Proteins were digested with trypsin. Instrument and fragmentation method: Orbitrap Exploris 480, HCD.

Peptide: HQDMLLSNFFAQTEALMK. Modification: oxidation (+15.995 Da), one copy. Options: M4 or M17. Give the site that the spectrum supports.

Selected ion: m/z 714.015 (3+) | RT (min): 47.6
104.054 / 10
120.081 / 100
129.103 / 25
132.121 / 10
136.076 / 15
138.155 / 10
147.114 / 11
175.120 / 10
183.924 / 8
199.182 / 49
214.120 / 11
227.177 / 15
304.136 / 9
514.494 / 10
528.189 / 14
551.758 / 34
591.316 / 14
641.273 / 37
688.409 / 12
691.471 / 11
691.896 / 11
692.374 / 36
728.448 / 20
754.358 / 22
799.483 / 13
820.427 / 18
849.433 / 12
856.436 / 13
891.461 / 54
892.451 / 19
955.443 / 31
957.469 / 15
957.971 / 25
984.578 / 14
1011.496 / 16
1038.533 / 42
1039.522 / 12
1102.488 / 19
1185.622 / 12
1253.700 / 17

M4, not M17, is consistent with b5 at 641.273, y8 at 891.461 and y9 at 1038.533. The site is M4: HQDM(ox)LLSNFFAQTEALMK.

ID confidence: high
Fragment matches:
mz,ion
104.05,imm(M)
120.08,imm(F)
129.10,y1-H2O
147.11,y1
199.18,int LL-CO
227.18,int LL
528.19,b4
551.76,b9^2+
591.32,y5
641.27,b5
692.37,y6
754.36,b6
820.43,y7
891.46,y8
955.44,b8
1038.53,y9
1102.49,b9